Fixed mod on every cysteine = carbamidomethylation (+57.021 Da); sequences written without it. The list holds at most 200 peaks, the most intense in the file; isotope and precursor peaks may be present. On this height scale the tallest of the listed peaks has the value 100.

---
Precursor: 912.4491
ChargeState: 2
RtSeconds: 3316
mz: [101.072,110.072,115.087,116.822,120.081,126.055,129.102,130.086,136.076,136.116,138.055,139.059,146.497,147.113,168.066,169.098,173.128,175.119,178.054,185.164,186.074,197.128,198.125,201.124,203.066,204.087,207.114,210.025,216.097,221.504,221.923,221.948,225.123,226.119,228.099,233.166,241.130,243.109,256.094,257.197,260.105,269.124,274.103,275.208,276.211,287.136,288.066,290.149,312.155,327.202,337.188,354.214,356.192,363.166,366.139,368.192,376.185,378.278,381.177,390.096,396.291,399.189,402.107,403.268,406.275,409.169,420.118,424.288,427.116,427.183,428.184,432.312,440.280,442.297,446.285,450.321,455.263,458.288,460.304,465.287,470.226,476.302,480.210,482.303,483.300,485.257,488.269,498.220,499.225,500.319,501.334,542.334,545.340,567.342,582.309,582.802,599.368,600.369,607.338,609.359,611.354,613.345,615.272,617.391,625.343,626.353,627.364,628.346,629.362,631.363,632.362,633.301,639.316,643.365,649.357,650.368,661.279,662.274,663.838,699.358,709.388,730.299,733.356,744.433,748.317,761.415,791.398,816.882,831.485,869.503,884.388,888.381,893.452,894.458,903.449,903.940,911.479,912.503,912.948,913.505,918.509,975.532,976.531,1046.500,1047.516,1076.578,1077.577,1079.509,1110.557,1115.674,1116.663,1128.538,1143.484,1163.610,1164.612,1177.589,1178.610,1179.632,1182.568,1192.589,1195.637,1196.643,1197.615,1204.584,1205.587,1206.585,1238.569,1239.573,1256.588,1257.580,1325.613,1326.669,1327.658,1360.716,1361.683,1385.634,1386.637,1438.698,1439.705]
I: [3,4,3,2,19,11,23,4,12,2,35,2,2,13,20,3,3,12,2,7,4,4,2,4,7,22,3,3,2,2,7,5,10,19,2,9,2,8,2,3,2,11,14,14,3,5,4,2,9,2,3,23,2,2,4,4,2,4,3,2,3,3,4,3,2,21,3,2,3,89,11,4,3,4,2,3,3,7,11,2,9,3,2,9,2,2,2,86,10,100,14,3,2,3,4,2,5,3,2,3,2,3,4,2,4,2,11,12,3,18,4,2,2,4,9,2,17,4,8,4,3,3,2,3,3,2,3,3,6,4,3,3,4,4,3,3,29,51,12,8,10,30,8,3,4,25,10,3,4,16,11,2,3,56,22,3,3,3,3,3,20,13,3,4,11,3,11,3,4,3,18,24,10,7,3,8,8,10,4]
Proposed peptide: [Gln->pyro-Glu]-QLSDAYSTGSSLMPQKK (confidence 0.99)
Modifications: cyclisation to pyroglutamate on the N-terminus
Molecular formula: C78H126N20O28S
Mass error: +3.6 ppm
Share of listed intensity explained: 50%
Bond coverage: 14 of 16
Source protein: Argininosuccinate lyase (ASL, P04424)
Species: Homo sapiens
Residues the ladder does not order: Q1-L2, S11-L12
Explained peaks: [(101.072, "imm(Q)"), (129.102, "y1-H2O+"), (130.086, "y1-NH3+"), (136.076, "imm(Y)"), (147.113, "y1+"), (173.128, "int LS-CO"), (197.128, "a2+"), (198.125, "int PQ-CO"), (201.124, "int LS"), (203.066, "int SD"), (207.114, "b2-H2O+"), (225.123, "b2+"), (226.119, "int PQ"), (256.094, "int SDA-H2O"), (257.197, "y2-H2O+"), (274.103, "int SDA"), (275.208, "y2+"), (276.211, "y2+ M+1"), (312.155, "b3+"), (354.214, "int PQK"), (399.189, "a4+"), (403.268, "y3+"), (409.169, "b4-H2O+"), (427.183, "b4+"), (428.184, "b4+ M+1"), (470.226, "a5+"), (480.210, "b5-H2O+"), (485.257, "int MPQK"), (488.269, "y9++"), (498.220, "b5+"), (499.225, "b5+ M+1"), (500.319, "y4+"), (582.309, "y11++"), (631.363, "y5+"), (632.362, "y5+ M+1"), (661.279, "b6+"), (663.838, "y12++"), (699.358, "y13++"), (730.299, "b7-H2O+"), (748.317, "b7+"), (831.485, "y7+"), (888.381, "b9-H2O+"), (903.449, "p-H2O++"), (918.509, "y8+"), (975.532, "y9+"), (976.531, "y9+ M+1"), (1076.578, "y10+"), (1077.577, "y10+ M+1"), (1163.610, "y11+"), (1164.612, "y11+ M+1"), (1326.669, "y12+")]

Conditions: Derived from Homo sapiens. Recorded for this sample: material: liver tissue; method: LC-MS/MS, Q Exactive HF. Fragmentation was carried out by HCD.